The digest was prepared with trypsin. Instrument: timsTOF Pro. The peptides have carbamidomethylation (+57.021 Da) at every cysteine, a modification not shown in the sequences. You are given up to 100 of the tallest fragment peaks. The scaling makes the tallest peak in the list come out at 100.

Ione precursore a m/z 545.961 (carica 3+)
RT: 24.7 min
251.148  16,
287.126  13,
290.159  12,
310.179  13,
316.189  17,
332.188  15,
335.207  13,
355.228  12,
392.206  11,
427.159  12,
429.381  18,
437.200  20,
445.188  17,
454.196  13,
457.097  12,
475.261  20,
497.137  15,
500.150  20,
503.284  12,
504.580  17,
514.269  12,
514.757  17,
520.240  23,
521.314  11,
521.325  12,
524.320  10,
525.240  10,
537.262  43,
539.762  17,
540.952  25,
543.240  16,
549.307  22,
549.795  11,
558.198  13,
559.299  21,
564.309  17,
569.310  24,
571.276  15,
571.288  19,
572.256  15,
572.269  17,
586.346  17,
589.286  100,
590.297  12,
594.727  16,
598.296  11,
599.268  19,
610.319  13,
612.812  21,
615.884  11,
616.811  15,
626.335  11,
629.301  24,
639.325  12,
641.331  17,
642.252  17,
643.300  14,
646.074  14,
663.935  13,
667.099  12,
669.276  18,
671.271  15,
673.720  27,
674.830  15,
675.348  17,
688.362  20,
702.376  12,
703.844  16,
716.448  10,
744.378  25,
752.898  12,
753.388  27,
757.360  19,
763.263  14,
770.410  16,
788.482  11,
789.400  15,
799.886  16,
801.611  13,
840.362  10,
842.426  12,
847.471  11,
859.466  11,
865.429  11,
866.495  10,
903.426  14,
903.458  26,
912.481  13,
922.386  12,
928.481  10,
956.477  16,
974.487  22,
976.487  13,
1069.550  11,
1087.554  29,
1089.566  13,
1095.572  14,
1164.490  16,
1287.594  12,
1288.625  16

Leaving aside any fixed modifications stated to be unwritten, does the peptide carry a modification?
No, there is none to report.

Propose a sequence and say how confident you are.
LQLGHLANTVQENAK, 0.99

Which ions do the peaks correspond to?
y3 332.188; b3 355.228; a5 521.314; b5 549.307; y5-H2O 571.288; y5-NH3 572.269; y5 589.286; y11++ 612.812; y12++ 641.331; y6 688.362; y14-H2O++ 752.898; y14-NH3++ 753.388; y7 789.400; b8 847.471; y8 903.458; y9-H2O 956.477; y9 974.487; y10-H2O 1069.550; y10 1087.554

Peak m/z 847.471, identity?
m/z 847.471: b8, the first 8 residues (LQLGHLAN), charge 1+.

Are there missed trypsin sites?
Zero.